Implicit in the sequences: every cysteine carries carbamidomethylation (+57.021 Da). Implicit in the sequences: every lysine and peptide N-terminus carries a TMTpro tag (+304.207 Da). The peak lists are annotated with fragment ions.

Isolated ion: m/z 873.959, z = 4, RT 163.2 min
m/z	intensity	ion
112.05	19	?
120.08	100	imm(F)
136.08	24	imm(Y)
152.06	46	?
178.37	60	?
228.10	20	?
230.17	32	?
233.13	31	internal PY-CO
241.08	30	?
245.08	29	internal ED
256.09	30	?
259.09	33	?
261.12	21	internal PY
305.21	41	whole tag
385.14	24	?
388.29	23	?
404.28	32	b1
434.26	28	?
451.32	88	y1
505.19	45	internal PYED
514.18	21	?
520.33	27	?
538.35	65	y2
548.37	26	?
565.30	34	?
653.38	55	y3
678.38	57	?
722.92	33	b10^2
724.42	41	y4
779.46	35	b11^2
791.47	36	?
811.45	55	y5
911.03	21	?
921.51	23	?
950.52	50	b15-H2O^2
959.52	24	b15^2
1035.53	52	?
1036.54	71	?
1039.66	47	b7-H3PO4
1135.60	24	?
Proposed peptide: VLS[Phospho]PLRSPPLLGSESPYEDFLSADSK
Est. probability: 80%
Competing matches: VLSPLRS[Phospho]PPLLGSESPYEDFLSADSK (prob. 10%)
Too few site-determining ions to place the modification firmly.
Protein: Microtubule-associated protein 1B (Map1b, P14873) | Location: 1389-1414 | Taxon: Mus musculus

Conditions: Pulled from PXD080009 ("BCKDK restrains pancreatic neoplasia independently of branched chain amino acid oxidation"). The sample comes from Mus musculus. Pancreas ground under liquid nitrogen, lysed with SDC, S-trap tryptic digestion, TMTpro 16-plex labelling, Fe-NTA phosphopeptide enrichment, nanoLC Orbitrap Fusion Lumos with FAIMS, DDA hrMS2. Conditions of this sample: material: pancreas tissue; extract: phosphopeptide enrichment (Fe-NTA). Protease for the digest: trypsin. Which instrument and fragmentation? Orbitrap Fusion Lumos and HCD.